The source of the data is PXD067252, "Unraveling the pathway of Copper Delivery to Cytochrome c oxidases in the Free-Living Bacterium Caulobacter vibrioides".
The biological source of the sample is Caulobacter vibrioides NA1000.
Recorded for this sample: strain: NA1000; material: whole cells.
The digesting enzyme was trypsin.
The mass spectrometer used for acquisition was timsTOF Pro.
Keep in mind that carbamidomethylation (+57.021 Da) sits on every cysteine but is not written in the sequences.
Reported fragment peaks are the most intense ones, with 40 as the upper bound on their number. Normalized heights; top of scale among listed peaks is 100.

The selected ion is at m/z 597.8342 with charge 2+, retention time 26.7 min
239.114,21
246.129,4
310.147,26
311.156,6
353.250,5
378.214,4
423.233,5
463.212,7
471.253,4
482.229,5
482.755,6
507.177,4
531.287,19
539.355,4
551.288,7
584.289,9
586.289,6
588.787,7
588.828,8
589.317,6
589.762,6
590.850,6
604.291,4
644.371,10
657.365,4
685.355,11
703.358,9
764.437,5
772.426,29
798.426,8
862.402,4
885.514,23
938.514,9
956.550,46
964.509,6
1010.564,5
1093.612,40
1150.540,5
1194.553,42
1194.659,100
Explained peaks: 531.287: y4 | 644.371: y5 | 772.426: y6 | 885.514: y7 | 956.550: y8 | 1093.612: y9 | 239.114: b2 | 310.147: b3 | 423.233: b4 | 551.288: b5 | 588.828: parent-18^2 | 589.317: parent-17^2 | 1194.659: parent
Possible peptides: {"THALQIEINR": "99%"}
Modified residues: none
Precursor mass error: +1.8 ppm
Matched intensity: 63%
Cleavages seen: 6 of 9
Species: Caulobacter vibrioides